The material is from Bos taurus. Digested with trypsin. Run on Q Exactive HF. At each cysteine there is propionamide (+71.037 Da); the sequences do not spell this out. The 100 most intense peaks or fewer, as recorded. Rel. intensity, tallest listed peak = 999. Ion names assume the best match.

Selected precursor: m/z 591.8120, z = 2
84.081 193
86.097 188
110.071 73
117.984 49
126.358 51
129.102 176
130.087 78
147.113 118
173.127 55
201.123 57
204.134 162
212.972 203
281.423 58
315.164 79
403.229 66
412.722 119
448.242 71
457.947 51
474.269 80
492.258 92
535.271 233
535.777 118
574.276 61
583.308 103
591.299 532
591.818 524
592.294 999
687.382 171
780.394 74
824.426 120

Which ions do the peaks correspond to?
84.081: imm. K-NH3, 86.097: imm. L/I, 110.071: imm. H, 129.102: y1-H2O, 130.087: y1-NH3, 147.113: y1, 173.127: a2, 201.123: b2, 204.134: y2, 315.164: y3-NH3, 403.229: y4, 412.722: y8^2, 448.242: y9^2, 474.269: y5, 535.271: y11^2, 535.777: y11^2 iso1, 583.308: parent-NH3^2, 591.818: parent^2, 687.382: y7, 780.394: b8, 824.426: y8

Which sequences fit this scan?
ISSAHNVAAQGK
How sure: confident, 99%
Close rivals: -

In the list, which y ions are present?
y1, y2, y4, y5, y7, y8, y9 and y11.

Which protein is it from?
Rab GDP dissociation inhibitor beta (GDI2, P50397), residues 337 to 348.

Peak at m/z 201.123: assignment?
Peak m/z 201.123 -> b2: the first 2 residues (IS), charge 1+.

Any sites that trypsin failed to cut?
The peptide contains none.